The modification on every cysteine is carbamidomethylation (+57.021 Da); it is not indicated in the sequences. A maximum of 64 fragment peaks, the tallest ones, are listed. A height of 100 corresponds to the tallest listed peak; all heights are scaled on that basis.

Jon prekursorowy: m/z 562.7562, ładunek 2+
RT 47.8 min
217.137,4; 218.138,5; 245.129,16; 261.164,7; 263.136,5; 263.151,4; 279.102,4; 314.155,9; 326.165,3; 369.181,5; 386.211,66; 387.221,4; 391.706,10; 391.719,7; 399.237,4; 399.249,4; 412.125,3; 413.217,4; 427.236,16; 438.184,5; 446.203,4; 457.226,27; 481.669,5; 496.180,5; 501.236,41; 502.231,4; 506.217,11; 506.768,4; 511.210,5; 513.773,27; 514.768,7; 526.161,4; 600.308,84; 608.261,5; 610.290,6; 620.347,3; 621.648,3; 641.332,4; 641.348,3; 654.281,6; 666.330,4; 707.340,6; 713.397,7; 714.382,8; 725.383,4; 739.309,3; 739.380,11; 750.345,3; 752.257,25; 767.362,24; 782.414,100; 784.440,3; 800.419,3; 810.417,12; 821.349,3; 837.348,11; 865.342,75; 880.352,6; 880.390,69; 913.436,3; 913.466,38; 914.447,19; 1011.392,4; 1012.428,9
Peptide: IMS[Phospho]IVDPNR (confidence 99%)
Modified residues: phosphorylation on S3
Molecular formula: C44H78N13O17PS
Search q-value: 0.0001
Source protein: Alpha-actinin-1 (ACTN1, P12814)
Protein positions: 795-803
Taxon: Homo sapiens
Precursor neutral mass: 1123.498 Da
Stretches of unproven order: P7-R9
Marked peaks:
a2	217.14
b2	245.13
b3-H3PO4	314.16
y3-NH3	369.18
y3	386.21
y7-H3PO4++	391.71
b3	412.13
b4-H3PO4	427.24
y8-H3PO4++	457.23
y4	501.24
y8++	506.22
precursor-H3PO4++	513.77
y5	600.31
b6-H3PO4	641.33
y6	713.40
b6	739.31
y7-H3PO4	782.41
y7	880.39
y8-H3PO4	913.47

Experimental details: Sample from Homo sapiens. Proteins were proteolysed with trypsin. The instrument used was autoflex.